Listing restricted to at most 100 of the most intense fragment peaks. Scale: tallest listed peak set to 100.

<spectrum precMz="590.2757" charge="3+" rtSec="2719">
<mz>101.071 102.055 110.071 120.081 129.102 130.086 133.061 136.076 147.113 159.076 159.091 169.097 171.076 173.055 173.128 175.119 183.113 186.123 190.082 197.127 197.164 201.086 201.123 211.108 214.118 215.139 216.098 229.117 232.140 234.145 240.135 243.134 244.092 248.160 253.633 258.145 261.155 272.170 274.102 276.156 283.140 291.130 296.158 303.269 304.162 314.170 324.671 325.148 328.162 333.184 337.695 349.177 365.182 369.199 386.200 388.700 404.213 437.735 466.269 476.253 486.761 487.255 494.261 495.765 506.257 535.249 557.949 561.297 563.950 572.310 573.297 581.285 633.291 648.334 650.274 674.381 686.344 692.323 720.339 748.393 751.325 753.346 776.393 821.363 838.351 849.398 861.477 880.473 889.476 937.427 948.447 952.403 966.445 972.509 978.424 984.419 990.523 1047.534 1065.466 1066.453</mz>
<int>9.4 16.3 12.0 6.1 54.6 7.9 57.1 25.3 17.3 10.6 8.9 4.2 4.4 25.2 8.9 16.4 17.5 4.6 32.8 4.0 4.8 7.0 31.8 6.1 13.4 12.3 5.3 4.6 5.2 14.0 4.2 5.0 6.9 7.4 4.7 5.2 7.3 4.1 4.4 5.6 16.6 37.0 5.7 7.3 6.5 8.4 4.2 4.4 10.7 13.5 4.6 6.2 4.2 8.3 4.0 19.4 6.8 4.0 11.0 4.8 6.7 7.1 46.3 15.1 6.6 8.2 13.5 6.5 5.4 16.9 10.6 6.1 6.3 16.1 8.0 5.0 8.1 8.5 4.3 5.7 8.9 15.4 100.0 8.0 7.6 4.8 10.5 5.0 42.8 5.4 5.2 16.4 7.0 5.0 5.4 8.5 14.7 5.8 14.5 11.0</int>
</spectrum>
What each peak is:
101.071,imm(Q)
102.055,imm(E)
110.071,imm(H)
136.076,imm(Y)
159.091,imm(W)
175.119,y1
232.140,y2
253.633,y4²⁺
369.199,y3
506.257,y4
692.323,y6
821.363,y7
948.447,b7
984.419,y8
Candidate: KIDQNWYEGEHHGR
ID confidence: 0.90
Modifications: none; Molecular formula: C77H109N25O24; Precursor mass error: -1.4 ppm; Cleavages seen: 7 of 13; Source protein: Sorbin and SH3 domain-containing protein 2 (SORBS2, O94875); Organism: Homo sapiens; Measured neutral mass: 1767.805 Da; Order not shown by the fragments: K1-W6, G9-E10
Further peaks fit a co-eluting peptide: EVNSTDWDSK [z=2] - y1 147.113, b2 229.117, y2 234.145, y4 535.249, y5 650.274, y6 751.325, y7 838.351, y8 952.403

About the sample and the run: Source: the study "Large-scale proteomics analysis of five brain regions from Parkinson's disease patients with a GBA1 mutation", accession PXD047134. In terms of species, the sample is from Homo sapiens. Digested with trypsin. Fragment spectra were generated by HCD and measured on Q Exactive HF.